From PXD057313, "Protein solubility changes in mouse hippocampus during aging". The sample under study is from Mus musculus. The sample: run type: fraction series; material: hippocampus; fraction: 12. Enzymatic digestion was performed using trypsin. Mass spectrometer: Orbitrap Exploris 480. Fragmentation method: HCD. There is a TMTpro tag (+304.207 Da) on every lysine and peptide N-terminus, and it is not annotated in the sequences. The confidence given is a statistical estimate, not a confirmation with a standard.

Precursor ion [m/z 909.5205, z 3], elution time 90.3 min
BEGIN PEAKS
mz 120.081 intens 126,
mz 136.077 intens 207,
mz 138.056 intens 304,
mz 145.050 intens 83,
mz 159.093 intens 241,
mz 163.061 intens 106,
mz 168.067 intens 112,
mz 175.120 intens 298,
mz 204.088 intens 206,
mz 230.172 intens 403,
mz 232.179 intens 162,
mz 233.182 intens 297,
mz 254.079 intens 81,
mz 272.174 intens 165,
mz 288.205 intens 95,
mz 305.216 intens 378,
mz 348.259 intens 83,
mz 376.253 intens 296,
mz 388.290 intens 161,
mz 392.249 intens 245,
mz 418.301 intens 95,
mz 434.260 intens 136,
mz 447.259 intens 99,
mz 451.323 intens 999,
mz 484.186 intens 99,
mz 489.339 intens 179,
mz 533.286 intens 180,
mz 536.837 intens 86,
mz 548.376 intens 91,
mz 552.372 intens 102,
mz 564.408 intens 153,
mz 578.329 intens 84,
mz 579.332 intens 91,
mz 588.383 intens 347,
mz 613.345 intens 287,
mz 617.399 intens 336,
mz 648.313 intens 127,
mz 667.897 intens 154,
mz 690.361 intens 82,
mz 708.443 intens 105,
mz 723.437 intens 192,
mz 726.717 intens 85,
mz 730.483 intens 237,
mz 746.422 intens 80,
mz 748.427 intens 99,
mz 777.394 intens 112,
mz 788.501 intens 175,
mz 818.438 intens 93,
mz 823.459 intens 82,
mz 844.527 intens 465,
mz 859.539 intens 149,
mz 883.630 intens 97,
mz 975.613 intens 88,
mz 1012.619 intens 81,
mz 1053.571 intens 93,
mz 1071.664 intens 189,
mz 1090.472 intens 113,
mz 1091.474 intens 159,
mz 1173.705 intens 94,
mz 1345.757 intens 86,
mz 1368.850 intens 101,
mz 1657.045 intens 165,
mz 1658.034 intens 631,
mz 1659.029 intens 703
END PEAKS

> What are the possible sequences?
AIQINPAFADAHSNLASIHK, firm

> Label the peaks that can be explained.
{"120.081": "immonium F", "305.216": "whole tag", "348.259": "a1", "376.253": "b1", "451.323": "y1", "489.339": "b2", "588.383": "y2", "617.399": "b3", "730.483": "b4", "788.501": "y4", "844.527": "b5", "859.539": "y5", "1012.619": "b7", "1173.705": "y8", "1345.757": "b10"}

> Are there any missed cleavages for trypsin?
The peptide contains none.

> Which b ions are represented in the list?
b1, b2, b3, b4, b5, b7 and b10.